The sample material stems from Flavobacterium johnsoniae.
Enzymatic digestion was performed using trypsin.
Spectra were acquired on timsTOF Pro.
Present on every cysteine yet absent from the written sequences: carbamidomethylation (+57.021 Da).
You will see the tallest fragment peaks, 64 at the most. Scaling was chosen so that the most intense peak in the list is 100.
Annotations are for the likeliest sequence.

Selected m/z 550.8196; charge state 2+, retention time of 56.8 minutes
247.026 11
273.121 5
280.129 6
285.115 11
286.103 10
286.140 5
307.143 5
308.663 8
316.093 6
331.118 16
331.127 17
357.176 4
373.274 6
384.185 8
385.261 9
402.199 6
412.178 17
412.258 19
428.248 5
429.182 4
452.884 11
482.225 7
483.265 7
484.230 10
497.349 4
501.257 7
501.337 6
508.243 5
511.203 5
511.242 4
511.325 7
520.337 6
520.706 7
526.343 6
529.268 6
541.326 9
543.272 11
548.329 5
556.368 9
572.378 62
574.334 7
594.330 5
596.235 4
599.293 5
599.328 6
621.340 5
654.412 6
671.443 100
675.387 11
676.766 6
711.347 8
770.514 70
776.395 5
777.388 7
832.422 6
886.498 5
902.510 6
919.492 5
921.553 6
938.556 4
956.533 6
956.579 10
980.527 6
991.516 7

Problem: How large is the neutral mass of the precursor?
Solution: By the relation M = (m/z − 1.00728) × 2, M is 1099.625 Da.

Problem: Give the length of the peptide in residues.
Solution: A total of 11 residues.

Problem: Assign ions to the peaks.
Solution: y3 at 373.274, y4 at 501.337, y5 at 572.378, y6 at 671.443, y7 at 770.514, y9 at 956.579, b4 at 331.127, b6 at 529.268, y6-NH3 at 654.412, b5-H2O at 412.178, b6-H2O at 511.242, int N(deam)AV at 286.140, int VAQL at 412.258

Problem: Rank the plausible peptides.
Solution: GSN(deam)AVVAQLIK 0.95

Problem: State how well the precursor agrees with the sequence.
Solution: Expected m/z 550.8191; deviation +0.8 ppm.

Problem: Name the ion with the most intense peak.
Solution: Identity of m/z 671.443: y6 - the last 6 residues (VAQLIK), charge 1+.

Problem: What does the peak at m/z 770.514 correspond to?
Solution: Ion y7 is the peak at m/z 770.514: the last 7 residues (VVAQLIK), charge 1+.